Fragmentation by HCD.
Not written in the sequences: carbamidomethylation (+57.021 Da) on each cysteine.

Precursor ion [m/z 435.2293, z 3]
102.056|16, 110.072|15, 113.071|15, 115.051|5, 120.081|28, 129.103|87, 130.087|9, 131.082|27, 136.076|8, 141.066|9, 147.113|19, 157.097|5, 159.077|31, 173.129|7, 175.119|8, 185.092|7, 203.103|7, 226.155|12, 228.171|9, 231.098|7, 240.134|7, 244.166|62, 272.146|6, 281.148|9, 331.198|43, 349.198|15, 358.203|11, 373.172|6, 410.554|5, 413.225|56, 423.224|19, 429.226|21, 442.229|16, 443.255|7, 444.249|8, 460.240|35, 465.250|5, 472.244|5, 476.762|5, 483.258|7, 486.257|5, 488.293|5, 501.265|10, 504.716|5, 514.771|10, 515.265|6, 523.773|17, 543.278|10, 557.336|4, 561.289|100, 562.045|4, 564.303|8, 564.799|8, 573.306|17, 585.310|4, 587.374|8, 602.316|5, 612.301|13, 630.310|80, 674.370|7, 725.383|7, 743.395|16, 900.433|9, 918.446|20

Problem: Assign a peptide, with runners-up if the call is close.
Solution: GTVKDELTESPK [confident, 99%]

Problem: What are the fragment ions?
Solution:
| m/z | ion |
|---|---|
| 147.11 | y1 |
| 244.17 | y2 |
| 331.20 | y3 |
| 460.24 | y4 |
| 561.29 | y5 |
| 281.15 | y5^2 |
| 674.37 | y6 |
| 918.45 | y8 |
| 523.77 | y9^2 |
| 573.31 | y10^2 |
| 159.08 | b2 |
| 501.27 | b5 |
| 630.31 | b6 |
| 743.40 | b7 |
| 129.10 | y1-H2O |
| 130.09 | y1-NH3 |
| 226.16 | y2-H2O |
| 157.10 | y3-H2O^2 |
| 442.23 | y4-H2O |
| 543.28 | y5-H2O |
| 272.15 | y5-H2O^2 |
| 900.43 | y8-H2O |
| 514.77 | y9-H2O^2 |
| 515.27 | y9-NH3^2 |
| 564.30 | y10-H2O^2 |
| 564.80 | y10-NH3^2 |
| 141.07 | b2-H2O |
| 240.13 | b3-H2O |
| 483.26 | b5-H2O |
| 612.30 | b6-H2O |
| 725.38 | b7-H2O |
| 131.08 | a2 |
| 602.32 | a6 |
| 429.23 | precursor-H2O^3 |
| 185.09 | internal-SP |
| 203.10 | internal-TE-CO |
| 228.17 | internal-VK |
| 231.10 | internal-TE |
| 373.17 | internal-KDE |
| 444.25 | internal-TVKD |
| 472.24 | internal-VKDE |
| 486.26 | internal-KDEL |
| 102.06 | E immonium |

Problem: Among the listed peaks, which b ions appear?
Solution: b2, b5, b6 and b7.

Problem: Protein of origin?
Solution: SERPINE1 mRNA-binding protein 1 (SERBP1, Q8NC51), residues 225 to 236.

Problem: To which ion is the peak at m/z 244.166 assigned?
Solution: The peak at m/z 244.166 is the ion y2, which here means the last 2 residues (PK), charge 1+.

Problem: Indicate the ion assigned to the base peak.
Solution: m/z 561.289, ion y5, the last 5 residues (TESPK), charge 1+.